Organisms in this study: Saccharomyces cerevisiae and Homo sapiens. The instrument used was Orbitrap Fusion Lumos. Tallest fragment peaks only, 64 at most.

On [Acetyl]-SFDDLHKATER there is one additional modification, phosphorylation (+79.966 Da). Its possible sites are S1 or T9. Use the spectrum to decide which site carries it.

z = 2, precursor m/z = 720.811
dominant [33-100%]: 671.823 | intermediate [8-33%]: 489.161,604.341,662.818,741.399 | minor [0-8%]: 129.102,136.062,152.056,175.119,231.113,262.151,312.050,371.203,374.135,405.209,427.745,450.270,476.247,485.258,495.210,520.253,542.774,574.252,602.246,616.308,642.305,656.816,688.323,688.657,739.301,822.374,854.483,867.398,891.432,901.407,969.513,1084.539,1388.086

[Acetyl]-S[Phospho]FDDLHKATER, with S1 as the site. Judged by y8++ at 485.258, y5+ at 604.341 and y6+ at 741.399, the fit is to S1 and not to T9.

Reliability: 99%
Fragment matches: 175.119 y1+, 405.209 y3+, 476.247 y4+, 604.341 y5+, 741.399 y6+, 371.203 y6++, 854.483 y7+, 427.745 y7++, 969.513 y8+, 485.258 y8++, 1084.539 y9+, 542.774 y9++, 616.308 y10++, 374.135 b3-H3PO4+, 489.161 b4-H3PO4+, 602.246 b5-H3PO4+, 739.301 b6-H3PO4+, 867.398 b7-H3PO4+, 671.823 precursor-H3PO4++